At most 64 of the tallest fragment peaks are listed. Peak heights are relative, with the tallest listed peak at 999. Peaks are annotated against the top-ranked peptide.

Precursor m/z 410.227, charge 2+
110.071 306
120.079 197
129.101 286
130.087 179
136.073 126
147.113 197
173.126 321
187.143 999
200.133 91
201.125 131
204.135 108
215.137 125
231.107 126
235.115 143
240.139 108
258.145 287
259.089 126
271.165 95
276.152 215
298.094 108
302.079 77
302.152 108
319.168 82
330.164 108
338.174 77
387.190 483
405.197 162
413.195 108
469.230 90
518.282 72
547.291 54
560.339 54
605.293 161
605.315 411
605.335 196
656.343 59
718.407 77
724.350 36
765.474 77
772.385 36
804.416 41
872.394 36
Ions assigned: y1 = 147.113, y2 = 276.152, y3 = 405.197, y4 = 518.282, y5 = 605.315, y6 = 718.407, b2 = 215.137, y1-H2O = 129.101, y1-NH3 = 130.087, y2-H2O = 258.145, y3-H2O = 387.190, a2 = 187.143, int LS = 201.125, int SIE = 330.164
Leading candidate: TLSIEEK (99%)
PTMs: none; Calculated monoisotopic mass: 818.4385 Da; Bond coverage: 6 of 6; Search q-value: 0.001

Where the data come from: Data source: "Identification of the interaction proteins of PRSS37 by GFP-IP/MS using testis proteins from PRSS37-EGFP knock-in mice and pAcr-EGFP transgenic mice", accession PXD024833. Derived from Mus musculus. Sample details: material: testis; genotype: PRSS37-EGFP knock-in heterozygous; extract: anti-GFP immunoprecipitation. Cleavage enzyme: trypsin. The instrument used was TripleTOF 5600.